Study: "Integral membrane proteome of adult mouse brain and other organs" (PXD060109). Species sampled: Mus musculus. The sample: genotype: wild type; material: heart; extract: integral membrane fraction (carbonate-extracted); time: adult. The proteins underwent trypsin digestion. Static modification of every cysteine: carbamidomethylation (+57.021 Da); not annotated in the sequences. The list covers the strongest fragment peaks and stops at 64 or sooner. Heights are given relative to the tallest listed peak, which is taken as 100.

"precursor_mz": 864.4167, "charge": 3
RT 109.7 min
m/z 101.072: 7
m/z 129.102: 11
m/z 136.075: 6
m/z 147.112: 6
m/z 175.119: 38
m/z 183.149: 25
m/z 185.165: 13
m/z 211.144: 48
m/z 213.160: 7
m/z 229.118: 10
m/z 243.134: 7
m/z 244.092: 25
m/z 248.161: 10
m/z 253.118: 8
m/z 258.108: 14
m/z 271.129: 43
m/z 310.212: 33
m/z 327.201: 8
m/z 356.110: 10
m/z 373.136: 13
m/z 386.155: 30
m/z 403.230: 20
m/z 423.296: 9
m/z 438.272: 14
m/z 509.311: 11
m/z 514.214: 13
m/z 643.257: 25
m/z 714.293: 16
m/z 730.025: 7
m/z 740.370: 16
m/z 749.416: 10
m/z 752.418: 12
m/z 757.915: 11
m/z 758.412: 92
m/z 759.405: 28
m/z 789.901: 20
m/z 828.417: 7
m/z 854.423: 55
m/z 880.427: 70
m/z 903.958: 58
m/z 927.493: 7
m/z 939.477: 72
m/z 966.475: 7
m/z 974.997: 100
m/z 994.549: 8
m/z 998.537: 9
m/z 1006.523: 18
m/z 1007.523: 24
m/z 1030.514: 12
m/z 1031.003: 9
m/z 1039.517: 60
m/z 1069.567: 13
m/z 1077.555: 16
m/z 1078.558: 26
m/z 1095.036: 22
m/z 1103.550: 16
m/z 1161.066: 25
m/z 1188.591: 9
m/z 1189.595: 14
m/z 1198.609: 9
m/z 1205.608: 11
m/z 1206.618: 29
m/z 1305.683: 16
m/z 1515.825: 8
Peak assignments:
175.119 y1
403.230 y3
880.427 y7
740.370 y12 2+
789.901 y13 2+
854.423 y14 2+
903.958 y15 2+
939.477 y16 2+
974.997 y17 2+
1039.517 y18 2+
1103.550 y19 2+
1161.066 y20 2+
271.129 b2
386.155 b3
514.214 b4
643.257 b5
714.293 b6
966.475 y17-NH3 2+
1030.514 y18-H2O 2+
1031.003 y18-NH3 2+
1095.036 y19-NH3 2+
253.118 b2-H2O
243.134 a2
229.118 internal ID
244.092 internal DQ
258.108 internal QE
373.136 internal DQE
101.072 Q immonium
Possible identities:
1. [+27.9949]-EIDQEAAVEVSQLRDPQHDLDR - 85%
2. none of these - 15%
Chemical formula: C107H171N33O42
Calculated monoisotopic mass: 2590.2259 Da
Share of listed intensity explained: 58%
Backbone bonds with an ion: 12 of 21
Taxon: Mus musculus
Order not fixed by the main ion series: E1-I2, S11-D15, P16-D19, L20-D21